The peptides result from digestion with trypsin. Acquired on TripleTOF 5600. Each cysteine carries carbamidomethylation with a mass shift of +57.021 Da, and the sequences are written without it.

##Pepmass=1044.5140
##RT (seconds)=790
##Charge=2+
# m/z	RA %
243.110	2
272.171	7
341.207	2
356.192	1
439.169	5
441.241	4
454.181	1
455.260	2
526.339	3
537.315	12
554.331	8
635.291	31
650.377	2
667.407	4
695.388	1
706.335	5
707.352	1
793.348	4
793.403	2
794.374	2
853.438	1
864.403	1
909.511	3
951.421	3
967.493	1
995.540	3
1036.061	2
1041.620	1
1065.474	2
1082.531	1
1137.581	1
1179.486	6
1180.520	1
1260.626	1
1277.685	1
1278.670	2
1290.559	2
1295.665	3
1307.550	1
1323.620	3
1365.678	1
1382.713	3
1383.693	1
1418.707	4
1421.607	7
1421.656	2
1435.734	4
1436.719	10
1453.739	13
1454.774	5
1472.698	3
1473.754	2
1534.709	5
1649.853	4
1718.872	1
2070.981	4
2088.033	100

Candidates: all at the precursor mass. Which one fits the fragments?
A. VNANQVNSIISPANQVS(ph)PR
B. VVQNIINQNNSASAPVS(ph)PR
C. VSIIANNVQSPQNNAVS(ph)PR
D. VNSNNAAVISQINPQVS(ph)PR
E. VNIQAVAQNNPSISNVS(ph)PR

The answer is B.

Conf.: 99%
Explained peaks:
mz,ion
635.291,y5+
1453.739,b14+
537.315,y5-H3PO4+
1436.719,b14-NH3+
554.331,b5+
272.171,y2+
1421.607,y13+
706.335,y6+
1534.709,y14+
439.169,y3+
1435.734,b14-H2O+
1649.853,b16+
793.348,y7+
441.241,b4+
667.407,b6+
1382.713,b13+
995.540,parent-H3PO4++
951.421,y9+
1323.620,y13-H3PO4+
909.511,b8+
1295.665,b12+
243.110,int(QN)
455.260,int(VQNI)
1290.559,y12-NH3+
650.377,b6-NH3+
1065.474,y10+
853.438,y9-H3PO4+
864.403,y8+
967.493,y10-H3PO4+
1137.581,b10+
1365.678,b13-NH3+
1307.550,y12+
356.192,int(QNI)
695.388,y7-H3PO4+
1718.872,b17-H3PO4+